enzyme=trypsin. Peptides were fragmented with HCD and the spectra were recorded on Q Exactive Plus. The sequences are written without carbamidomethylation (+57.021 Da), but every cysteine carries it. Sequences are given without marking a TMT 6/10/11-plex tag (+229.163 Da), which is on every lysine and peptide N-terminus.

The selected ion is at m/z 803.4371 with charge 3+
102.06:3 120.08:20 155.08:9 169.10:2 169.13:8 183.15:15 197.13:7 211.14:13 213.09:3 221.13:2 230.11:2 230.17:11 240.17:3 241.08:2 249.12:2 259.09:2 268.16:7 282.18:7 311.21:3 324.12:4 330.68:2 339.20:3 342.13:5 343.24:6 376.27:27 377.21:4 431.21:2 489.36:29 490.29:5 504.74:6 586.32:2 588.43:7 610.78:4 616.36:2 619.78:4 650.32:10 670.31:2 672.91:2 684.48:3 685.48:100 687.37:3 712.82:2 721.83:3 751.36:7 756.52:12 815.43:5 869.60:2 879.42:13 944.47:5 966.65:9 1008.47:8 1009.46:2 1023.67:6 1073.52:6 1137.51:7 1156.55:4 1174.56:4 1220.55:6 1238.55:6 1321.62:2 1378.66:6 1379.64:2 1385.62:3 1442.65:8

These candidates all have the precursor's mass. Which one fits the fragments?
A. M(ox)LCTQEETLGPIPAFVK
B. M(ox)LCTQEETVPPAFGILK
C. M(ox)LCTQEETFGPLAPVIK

Candidate C.

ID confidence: 99%
Labelled peaks: 102.06 imm E; 120.08 imm F; 155.08 GP internal; 169.10 AP internal; 169.13 PV-CO internal; 183.15 PL-CO internal; 197.13 PV internal; 211.14 PL internal; 221.13 TF-CO internal; 230.11 TQ internal; 230.17 whole tag; 241.08 EE-H2O internal; 249.12 TF internal; 259.09 EE internal; 268.16 GPL internal; 282.18 PLA internal; 339.20 GPLA internal; 343.24 y4^2; 376.27 y1; 377.21 b1; 489.36 y2; 490.29 b2; 586.32 b3-CH4SO; 588.43 y3; 650.32 b3; 685.48 y4; 687.37 b4-CH4SO; 751.36 b4; 756.52 y5; 815.43 b5-CH4SO; 869.60 y6; 879.42 b5; 944.47 b6-CH4SO; 966.65 y7; 1008.47 b6; 1023.67 y8; 1073.52 b7-CH4SO; 1137.51 b7; 1174.56 b8-CH4SO; 1220.55 b8-H2O; 1238.55 b8; 1321.62 b9-CH4SO; 1385.62 b9; 1442.65 b10